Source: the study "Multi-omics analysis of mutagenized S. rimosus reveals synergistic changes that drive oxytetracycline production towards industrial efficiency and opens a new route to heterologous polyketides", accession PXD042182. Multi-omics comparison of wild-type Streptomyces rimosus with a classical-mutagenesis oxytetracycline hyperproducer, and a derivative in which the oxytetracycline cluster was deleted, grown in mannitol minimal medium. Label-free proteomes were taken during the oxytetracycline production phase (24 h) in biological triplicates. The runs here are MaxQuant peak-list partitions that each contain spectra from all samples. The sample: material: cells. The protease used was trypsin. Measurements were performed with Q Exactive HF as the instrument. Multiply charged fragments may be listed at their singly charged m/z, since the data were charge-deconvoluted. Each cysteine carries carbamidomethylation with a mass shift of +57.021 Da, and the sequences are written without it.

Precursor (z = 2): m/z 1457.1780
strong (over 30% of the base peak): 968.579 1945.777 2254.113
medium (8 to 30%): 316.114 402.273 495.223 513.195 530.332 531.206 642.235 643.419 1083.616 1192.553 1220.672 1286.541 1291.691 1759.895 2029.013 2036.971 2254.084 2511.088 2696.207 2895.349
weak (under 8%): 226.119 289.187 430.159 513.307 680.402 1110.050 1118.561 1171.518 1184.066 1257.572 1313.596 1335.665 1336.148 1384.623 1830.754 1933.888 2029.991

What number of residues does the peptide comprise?
The peptide has 27 residues.

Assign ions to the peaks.
289.19: y3 +AAK
402.27: y4 +L
530.33: y5 +Q
643.42: y6 +L
968.58: y9 +PEV
1083.62: y10 +D
1220.67: y11 +H
1291.69: y12 +A
1759.90: y16
2029.01: y19 +GPD
2254.11: y21 +PQ
316.11: b3 +(ac)-SDA
430.16: b4 +N
531.21: b5 +T
1830.75: b17
1945.78: b18 +D
2696.21: b25
513.31: y5-NH3
1118.56: y21-H2O²⁺
513.20: b5-H2O
642.24: b6-H2O
226.12: int. PQ
495.22: int. PQGPD
680.40: int. PEVLQL

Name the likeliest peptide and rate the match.
(ac)-SDANTEPQGPDTTEHAHDPEVLQLAAK (99%)

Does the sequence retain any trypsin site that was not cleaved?
Count: 0.

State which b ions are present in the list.
b3, b4, b5, b17, b18 and b25.

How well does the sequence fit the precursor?
Error in ppm: -0.3 (calculated m/z 1457.1785).